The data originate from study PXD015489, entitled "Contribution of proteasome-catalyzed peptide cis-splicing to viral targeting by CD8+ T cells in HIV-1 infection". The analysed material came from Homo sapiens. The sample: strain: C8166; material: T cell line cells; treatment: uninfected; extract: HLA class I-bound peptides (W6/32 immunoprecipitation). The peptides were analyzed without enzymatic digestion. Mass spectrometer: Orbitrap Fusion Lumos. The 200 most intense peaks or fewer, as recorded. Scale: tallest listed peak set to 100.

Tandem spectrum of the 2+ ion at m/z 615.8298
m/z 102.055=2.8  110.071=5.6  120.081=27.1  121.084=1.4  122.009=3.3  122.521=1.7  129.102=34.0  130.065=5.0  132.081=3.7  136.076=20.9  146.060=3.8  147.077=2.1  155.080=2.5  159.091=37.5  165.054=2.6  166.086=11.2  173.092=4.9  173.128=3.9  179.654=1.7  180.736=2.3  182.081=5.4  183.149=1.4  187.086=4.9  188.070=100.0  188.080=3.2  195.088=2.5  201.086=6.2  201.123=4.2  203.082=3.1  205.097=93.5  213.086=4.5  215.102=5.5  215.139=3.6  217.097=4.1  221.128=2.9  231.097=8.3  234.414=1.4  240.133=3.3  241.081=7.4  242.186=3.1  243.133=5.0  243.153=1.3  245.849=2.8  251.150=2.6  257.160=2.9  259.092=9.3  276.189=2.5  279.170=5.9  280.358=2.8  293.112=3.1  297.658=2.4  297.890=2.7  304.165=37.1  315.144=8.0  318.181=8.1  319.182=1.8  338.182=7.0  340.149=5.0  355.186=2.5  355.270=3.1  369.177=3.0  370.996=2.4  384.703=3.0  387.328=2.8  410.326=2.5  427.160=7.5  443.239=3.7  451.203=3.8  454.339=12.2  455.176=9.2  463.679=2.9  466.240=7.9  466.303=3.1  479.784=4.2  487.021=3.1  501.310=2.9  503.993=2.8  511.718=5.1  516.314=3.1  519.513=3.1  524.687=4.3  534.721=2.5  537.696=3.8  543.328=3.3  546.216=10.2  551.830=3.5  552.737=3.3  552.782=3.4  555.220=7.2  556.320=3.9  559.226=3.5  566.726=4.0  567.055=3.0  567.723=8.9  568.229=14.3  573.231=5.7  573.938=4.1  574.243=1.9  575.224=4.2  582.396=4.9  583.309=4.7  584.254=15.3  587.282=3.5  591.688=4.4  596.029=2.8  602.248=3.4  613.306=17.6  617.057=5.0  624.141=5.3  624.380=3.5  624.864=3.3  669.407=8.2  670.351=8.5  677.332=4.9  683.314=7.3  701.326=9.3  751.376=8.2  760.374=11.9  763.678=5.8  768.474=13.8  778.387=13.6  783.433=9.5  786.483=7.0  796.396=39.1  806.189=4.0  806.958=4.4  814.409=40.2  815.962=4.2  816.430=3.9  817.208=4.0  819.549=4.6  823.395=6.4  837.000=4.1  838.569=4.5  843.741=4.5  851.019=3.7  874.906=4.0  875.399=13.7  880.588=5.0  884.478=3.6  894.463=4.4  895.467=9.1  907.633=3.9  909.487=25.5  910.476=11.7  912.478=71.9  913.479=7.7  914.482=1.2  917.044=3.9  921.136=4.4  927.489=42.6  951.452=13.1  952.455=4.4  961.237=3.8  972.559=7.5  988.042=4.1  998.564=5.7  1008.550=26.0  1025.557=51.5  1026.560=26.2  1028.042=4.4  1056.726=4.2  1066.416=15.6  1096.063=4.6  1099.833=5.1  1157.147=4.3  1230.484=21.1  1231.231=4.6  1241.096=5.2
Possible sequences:
1. EEWQKLIVW | 0.99
PTMs: none; Explained intensity: 31%; Protein: Centromere/kinetochore protein zw10 homolog (ZW10, O43264); Location: 179-187; Observed mass: 1229.645 Da
Marked peaks: y1 = 205.097, y2 = 304.165, y6 = 786.483, y7 = 972.559, b2 = 259.092, b4 = 573.231, b5 = 701.326, b6 = 814.409, b7 = 927.489, y1-H2O = 187.086, b2-H2O = 241.081, b3-H2O = 427.160, b4-H2O = 555.220, b5-H2O = 683.314, b6-H2O = 796.396, b7-H2O = 909.487, b7-NH3 = 910.476, b8-H2O = 1008.550, a1 = 102.055, a2 = 231.097, KLI internal = 355.270, WQK internal = 443.239, KLIV internal = 454.339, WQKL internal = 556.320, imm. W = 159.091